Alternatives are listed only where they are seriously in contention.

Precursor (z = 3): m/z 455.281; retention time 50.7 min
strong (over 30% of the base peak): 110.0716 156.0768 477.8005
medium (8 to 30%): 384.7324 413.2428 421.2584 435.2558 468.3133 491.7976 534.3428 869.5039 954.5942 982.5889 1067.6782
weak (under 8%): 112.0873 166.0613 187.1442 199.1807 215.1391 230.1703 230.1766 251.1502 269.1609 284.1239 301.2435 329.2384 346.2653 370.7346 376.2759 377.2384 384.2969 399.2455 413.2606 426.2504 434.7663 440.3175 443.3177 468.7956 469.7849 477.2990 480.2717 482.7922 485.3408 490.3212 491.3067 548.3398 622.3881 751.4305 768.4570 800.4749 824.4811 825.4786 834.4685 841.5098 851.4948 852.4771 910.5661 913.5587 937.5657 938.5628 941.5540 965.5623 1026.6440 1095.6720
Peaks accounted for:
ion	m/z
y1	156.0768
y2	269.1609
b1	329.2384
b2	485.3408
b5	768.4570
b5++	384.7324
b6	869.5039
b6++	435.2558
b7	982.5889
b7++	491.7976
b8	1095.6720
b8++	548.3398
y2-H2O	251.1502
b2-NH3	468.3133
b4-NH3	622.3881
b5-NH3	751.4305
b6-H2O	851.4948
b6-NH3	852.4771
b6-H2O++	426.2504
b7-NH3	965.5623
b7-H2O++	482.7922
a1	301.2435
a6	841.5098
a7	954.5942
a8	1067.6782
internal-TL-CO	187.1442
internal-TL	215.1391
internal-PGE	284.1239
immonium H	110.0716
immonium R-NH3	112.0873
tag ion	230.1703
Peptide call: [TMT6plex]-VRPGETLLIH
Confidence: 99%
Modifications: a TMT 6/10/11-plex tag on the N-terminus; Elemental formula: C59[13C]4H107N16[15N]O16; Calculated mass: 1362.8186 Da; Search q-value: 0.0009; Measured neutral mass: 1362.821 Da; Termini: one end was not made by the enzyme

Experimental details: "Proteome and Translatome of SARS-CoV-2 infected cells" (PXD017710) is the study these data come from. The origin of the sample is Homo sapiens. Recorded for this sample: run type: fraction series; material: cells; fraction: 5. Enzyme: trypsin. The instrument in this experiment was Q Exactive HF; ions were fragmented by HCD.